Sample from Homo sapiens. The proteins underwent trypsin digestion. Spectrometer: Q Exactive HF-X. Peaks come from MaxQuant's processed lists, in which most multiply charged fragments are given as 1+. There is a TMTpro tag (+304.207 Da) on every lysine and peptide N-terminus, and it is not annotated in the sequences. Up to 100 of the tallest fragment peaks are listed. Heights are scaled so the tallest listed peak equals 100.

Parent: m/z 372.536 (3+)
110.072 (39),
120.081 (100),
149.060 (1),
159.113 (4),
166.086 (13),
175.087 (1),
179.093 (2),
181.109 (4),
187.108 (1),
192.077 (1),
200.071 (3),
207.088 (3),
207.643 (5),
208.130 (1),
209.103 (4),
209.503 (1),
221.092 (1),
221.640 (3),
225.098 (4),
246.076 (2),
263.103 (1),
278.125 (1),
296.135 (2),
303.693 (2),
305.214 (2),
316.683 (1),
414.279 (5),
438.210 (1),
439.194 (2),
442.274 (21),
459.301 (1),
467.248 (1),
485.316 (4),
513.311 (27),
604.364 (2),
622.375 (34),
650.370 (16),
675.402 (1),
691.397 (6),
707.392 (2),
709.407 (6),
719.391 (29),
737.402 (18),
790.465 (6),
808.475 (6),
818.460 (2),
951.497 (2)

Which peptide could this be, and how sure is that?
HAHSVNF
Reliability: strong, 90%

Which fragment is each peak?
110.072  imm. H
120.081  imm. F
159.113  int(SV-CO)
166.086  y1
181.109  int(AH-CO)
187.108  int(SV)
207.088  int(HS-H2O)
209.103  int(AH)
221.640  b1^2
225.098  int(HS)
263.103  y2-NH3
278.125  int(AHS-H2O)
296.135  int(AHS)
305.214  intact tag
316.683  b3-H2O^2
414.279  a1
438.210  int(HSVN)
442.274  b1
467.248  b6-NH3^2
485.316  a2
513.311  b2
622.375  a3
650.370  b3
709.407  a4
719.391  b4-H2O
737.402  b4
818.460  b5-H2O

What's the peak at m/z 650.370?
The signal at m/z 650.370 corresponds to b3, namely the first 3 residues (HAH), charge 1+.

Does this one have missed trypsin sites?
No missed sites.

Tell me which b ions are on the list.
b1, b2, b3 and b4.

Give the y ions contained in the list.
y1.